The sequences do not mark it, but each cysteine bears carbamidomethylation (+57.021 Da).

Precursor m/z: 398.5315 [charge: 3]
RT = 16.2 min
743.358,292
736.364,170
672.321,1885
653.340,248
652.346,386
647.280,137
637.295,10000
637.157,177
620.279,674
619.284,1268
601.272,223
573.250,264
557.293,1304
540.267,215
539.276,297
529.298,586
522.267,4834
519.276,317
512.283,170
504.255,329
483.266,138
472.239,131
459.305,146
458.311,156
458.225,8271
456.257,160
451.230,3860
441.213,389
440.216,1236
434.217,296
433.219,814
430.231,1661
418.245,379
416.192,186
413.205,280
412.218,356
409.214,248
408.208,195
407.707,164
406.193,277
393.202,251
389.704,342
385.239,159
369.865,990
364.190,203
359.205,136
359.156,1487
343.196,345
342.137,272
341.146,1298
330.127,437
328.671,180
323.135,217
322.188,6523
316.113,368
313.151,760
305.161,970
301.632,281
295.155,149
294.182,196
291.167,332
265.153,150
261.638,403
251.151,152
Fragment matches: 322.188 [y2] | 451.230 [y3] | 522.267 [y4] | 261.638 [y4^2+] | 637.295 [y5] | 736.364 [y6] | 359.156 [b3] | 458.225 [b4] | 557.293 [b5] | 672.321 [b6] | 743.358 [b7] | 305.161 [y2-NH3] | 433.219 [y3-H2O] | 504.255 [y4-H2O] | 619.284 [y5-H2O] | 409.214 [y7-H2O^2+] | 341.146 [b3-H2O] | 440.216 [b4-H2O] | 540.267 [b5-NH3] | 430.231 [a4] | 529.298 [a5] | 316.113 [DAE internal] | 330.127 [DDV internal]
Putative peptide: KDDVVDAEFR (prob. 99%)
Molecular formula: C51H80N14O19
Precursor error: +0.2 ppm
Matched intensity: 81%
Protein: Chaperone protein DnaK (dnaK, A0AAE6KSK2)
Protein's organism: Myxococcus xanthus
Measured neutral mass: 1192.573 Da
Residues whose order the peaks leave open: K1-D3, F9-R10

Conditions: The biological material was derived from Myxococcus xanthus DK 1622. The sample: strain: DK1622 background; material: cells. The protease here was trypsin. Instrument: Orbitrap Exploris 480 (fragmentation by HCD).